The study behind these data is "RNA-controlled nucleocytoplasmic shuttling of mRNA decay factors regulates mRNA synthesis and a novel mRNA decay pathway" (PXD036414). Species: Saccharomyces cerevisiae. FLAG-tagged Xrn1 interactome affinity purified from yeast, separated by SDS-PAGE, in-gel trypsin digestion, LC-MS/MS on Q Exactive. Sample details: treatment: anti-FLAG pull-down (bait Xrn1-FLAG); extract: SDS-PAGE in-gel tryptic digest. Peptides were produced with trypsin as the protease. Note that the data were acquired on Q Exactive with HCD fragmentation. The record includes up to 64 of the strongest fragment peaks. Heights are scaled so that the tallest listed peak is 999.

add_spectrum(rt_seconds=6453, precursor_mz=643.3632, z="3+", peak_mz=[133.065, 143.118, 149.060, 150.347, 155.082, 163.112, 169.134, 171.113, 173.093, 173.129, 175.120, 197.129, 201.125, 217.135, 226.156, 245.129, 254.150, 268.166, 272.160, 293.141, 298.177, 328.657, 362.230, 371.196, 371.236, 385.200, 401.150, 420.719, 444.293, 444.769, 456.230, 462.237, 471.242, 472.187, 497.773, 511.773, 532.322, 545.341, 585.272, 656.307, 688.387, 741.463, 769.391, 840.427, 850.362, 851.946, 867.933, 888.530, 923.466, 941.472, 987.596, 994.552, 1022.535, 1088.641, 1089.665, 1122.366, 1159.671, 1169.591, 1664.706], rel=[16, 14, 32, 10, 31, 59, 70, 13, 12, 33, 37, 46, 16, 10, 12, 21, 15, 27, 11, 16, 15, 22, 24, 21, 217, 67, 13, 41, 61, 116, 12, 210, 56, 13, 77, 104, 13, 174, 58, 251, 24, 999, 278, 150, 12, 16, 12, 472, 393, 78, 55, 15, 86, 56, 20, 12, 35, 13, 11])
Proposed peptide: IGPM(cam)EAIATVFPVTGLVR
Probability correct: 70%
Competing matches: (cam)-IGPMEAIATVFPVTGLVR [10%]; IGPME(cam)AIATVFPVTGLVR [10%]
The fragments leave the site open.
Protein match: 5'-3' exoribonuclease 1 (XRN1, P22147)
Precursor neutral mass: 1927.068 Da
Fragment annotation for the leading candidate: a2 at 143.118, GP internal at 155.082, PV-CO internal at 169.134, b2 at 171.113, AT internal at 173.093, TV-CO internal at 173.129, y1 at 175.120, PV internal at 197.129, TV internal at 201.125, FP-CO internal at 217.135, FP internal at 245.129, ATV-H2O internal at 254.150, b3 at 268.166, ATV internal at 272.160, PVT internal at 298.177, y7-H2O++ at 362.230, y7++ at 371.236, y4 at 444.293, y8++ at 444.769, b4 at 456.230, GPM(cam)E internal at 472.187, y5 at 545.341, b5 at 585.272, b6 at 656.307, y7 at 741.463, b7 at 769.391, b8 at 840.427, y8 at 888.530, b9-H2O at 923.466, b9 at 941.472, y9 at 987.596, b10-H2O at 1022.535, y10 at 1088.641, y11 at 1159.671, b11-H2O at 1169.591